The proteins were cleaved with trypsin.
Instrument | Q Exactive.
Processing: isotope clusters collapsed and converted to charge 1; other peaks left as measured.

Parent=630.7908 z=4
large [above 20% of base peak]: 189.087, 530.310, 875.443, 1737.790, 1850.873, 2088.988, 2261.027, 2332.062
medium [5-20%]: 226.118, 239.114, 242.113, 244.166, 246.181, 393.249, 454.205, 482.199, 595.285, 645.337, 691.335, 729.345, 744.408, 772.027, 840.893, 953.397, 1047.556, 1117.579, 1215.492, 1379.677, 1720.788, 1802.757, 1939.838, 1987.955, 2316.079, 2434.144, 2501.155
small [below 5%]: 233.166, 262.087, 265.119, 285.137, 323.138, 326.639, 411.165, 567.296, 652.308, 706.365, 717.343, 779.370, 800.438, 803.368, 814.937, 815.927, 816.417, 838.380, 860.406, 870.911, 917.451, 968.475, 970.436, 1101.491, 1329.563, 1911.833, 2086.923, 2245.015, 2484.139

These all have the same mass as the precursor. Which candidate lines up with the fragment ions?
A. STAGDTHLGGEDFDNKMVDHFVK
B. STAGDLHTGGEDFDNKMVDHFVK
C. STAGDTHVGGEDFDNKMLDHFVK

A
Compare the matched b and y ions: 16 for A, 14 for B and 10 for C.

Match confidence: firm, 99%
Peak labels: 189.087 is b2, 239.114 is int(TH), 242.113 is b3-H2O, 246.181 is y2, 285.137 is int(HF), 326.639 is b7-H2O 2+, 393.249 is y3, 411.165 is int(GDTH), 530.310 is y4, 645.337 is y5, 744.408 is y6, 803.368 is y13-H2O 2+, 840.893 is y14 2+, 875.443 is y7, 1117.579 is y9, 1379.677 is y11, 1737.790 is y15, 1850.873 is y16, 1987.955 is y17, 2088.988 is y18, 2261.027 is y20, 2332.062 is y21